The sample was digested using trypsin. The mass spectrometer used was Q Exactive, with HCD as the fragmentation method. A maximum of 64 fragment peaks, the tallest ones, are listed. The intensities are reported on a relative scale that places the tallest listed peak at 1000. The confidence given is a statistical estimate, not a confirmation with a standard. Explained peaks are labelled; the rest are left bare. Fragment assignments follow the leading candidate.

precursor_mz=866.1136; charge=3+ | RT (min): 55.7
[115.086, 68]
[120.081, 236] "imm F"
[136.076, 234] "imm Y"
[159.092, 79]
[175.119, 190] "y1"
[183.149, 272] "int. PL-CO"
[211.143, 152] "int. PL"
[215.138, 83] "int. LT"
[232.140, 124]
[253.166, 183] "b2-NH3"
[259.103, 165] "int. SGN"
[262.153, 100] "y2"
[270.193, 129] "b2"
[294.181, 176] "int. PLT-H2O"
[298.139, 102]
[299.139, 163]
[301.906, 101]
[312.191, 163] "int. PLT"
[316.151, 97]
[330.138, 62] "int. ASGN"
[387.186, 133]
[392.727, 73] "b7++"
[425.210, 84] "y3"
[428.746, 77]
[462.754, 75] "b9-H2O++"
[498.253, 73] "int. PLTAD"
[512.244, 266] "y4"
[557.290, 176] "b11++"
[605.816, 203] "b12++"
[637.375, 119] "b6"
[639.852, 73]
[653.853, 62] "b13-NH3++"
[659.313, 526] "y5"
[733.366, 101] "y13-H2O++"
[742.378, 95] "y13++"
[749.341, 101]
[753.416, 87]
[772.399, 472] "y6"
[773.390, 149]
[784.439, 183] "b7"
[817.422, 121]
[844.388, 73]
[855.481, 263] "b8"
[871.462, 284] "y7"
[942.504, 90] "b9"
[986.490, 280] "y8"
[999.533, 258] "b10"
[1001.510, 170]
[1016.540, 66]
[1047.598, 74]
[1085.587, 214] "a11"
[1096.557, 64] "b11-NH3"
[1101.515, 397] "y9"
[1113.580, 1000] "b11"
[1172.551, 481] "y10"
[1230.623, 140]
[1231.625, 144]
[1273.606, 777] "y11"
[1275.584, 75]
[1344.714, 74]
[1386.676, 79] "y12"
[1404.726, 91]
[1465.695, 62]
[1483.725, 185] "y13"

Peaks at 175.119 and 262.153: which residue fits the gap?
Gap: 87.034 | Match: serine (S) | Residue mass: 87.032

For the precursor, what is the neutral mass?
(m/z − 1.00728) × 3 = 2595.319 Da.

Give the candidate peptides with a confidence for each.
LRPQAAFASGNPLTADDVIFSYSR
Est. probability: 99%

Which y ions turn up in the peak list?
y1, y2, y3, y4, y5, y6, y7, y8, y9, y10, y11, y12 and y13.

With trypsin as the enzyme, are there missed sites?
The peptide contains none.

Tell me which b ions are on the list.
b2, b6, b7, b8, b9, b10, b11 and b12.